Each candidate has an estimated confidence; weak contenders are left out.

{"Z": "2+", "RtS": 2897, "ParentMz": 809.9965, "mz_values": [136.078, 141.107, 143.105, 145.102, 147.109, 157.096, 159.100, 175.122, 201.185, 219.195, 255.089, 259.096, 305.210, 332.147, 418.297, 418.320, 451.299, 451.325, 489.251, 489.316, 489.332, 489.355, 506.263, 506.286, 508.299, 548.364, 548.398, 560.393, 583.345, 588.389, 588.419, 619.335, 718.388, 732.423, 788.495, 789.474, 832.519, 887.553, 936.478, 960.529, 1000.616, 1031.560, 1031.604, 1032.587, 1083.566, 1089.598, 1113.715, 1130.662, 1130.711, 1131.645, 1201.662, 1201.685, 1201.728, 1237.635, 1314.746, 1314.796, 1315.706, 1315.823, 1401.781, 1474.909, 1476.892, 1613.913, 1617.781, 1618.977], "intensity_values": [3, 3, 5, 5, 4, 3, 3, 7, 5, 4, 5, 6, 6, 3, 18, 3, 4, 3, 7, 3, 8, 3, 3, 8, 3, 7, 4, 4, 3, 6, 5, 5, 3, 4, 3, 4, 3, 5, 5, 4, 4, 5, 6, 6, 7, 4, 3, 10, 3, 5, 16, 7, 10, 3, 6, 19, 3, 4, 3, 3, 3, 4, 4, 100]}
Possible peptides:
  (itraq8)-LAVAEVLLPAYR (0.99)
Mass error: +1.5 ppm | Matched intensity: 45% | Cleavages seen: 8 of 11 | Order not fixed by the main ion series: A4-E5, P9-Y11
Ion assignments: 136.078 Y immonium, 175.122 y1, 305.210 tag ion, 418.297 b1, 489.251 y4-NH3, 489.332 b2, 506.263 y4, 788.495 b5, 887.553 b6, 1000.616 b7, 1031.604 y9, 1113.715 b8, 1130.662 y10, 1201.685 y11, 1618.977 prec

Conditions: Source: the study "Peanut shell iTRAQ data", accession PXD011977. Derived from Arachis hypogaea. Digestion: trypsin. MS/MS acquired on TripleTOF 5600.